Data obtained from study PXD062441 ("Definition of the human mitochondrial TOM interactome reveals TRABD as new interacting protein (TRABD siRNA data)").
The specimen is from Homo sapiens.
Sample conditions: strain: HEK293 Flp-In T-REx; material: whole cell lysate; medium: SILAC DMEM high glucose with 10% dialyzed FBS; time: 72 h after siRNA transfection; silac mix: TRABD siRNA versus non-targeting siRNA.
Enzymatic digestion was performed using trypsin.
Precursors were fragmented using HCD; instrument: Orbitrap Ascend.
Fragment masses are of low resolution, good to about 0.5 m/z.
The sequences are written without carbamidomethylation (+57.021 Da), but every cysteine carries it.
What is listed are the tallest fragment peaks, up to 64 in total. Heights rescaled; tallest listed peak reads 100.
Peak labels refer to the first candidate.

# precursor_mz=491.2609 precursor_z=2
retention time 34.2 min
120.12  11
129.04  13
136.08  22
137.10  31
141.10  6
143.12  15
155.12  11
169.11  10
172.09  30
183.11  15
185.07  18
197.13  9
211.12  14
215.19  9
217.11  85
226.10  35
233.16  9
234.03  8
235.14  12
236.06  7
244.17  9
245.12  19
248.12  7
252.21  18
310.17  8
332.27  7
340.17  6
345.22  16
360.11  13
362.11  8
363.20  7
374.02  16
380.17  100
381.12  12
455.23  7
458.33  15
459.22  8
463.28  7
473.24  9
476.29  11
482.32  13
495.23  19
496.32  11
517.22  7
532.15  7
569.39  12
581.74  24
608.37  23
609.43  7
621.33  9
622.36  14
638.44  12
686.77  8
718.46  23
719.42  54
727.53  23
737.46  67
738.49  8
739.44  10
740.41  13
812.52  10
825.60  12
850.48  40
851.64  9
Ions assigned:
- y1, 155.12
- y3, 380.17
- y4, 495.23
- y4^2, 248.12
- y5, 608.37
- y6, 737.46
- y7, 850.48
- b2, 245.12
- b3, 374.02
- y1-H2O, 137.10
- a2, 217.11
- precursor-H2O^2, 482.32
- y3 iso1, 381.12
- y5 iso1, 609.43
- y6 iso1, 738.49
- y7 iso1, 851.64
Call: MLEIDPQK(+8.01)
Reliability: 98%
PTMs: a heavy SILAC label on K8 | Elemental formula: C36[13C]6H72N8[15N]2O14S | Source protein: Acetyl-CoA acetyltransferase, mitochondrial (ACAT1, P24752) | Location: 366-373 | Organism: Homo sapiens | Order taken from the database: P6-Q7